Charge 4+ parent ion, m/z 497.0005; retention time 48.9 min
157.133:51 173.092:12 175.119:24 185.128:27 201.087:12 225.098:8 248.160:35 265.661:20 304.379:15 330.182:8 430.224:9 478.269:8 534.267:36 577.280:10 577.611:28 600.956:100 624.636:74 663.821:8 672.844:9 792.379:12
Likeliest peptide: LAAEEQAQREAEEQARR, 0.99
PTMs: none; Calculated mass: 1983.9722 Da; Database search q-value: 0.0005; Order not fixed by the main ion series: E5-E10, A11-E12, A15-R16
Annotated peaks: 157.133 -> a2; 173.092 -> internal-AE-CO; 175.119 -> y1; 185.128 -> b2; 201.087 -> internal-AE; 265.661 -> y4^2; 330.182 -> y5^2; 430.224 -> y7^2; 534.267 -> y13^3; 577.280 -> y14^3; 600.956 -> y15^3; 624.636 -> y16^3; 663.821 -> b12^2; 792.379 -> b14^2

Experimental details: Protease for the digest: trypsin. The instrument in this experiment was Q Exactive HF; ions were fragmented by HCD.